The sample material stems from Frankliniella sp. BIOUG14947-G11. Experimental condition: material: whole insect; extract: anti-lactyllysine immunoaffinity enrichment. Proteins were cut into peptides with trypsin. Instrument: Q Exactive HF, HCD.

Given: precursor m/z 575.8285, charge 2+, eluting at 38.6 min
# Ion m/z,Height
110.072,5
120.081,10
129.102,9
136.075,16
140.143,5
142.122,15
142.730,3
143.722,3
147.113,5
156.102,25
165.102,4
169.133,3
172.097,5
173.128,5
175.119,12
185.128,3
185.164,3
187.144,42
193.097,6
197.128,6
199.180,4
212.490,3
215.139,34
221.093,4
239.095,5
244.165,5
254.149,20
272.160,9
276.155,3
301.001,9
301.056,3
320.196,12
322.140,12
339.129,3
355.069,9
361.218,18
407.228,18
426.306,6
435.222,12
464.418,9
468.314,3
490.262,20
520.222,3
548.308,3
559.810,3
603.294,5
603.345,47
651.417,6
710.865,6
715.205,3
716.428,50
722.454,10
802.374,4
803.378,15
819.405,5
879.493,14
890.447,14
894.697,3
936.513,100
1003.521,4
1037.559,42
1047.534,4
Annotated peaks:
716.428 y5
603.345 y4
1037.559 y8
254.149 b3-H2O
407.228 a4
136.075 imm(Y)
879.493 y6
322.140 int ASY
435.222 b4
175.119 y1
272.160 b3
244.165 a3
548.308 b5
185.128 b2
Candidate: LASYLEK[+72.0211]VR (0.90)
Modifications: lactylation on K7
Matched intensity: 35%
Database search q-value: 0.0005
Measured neutral mass: 1149.642 Da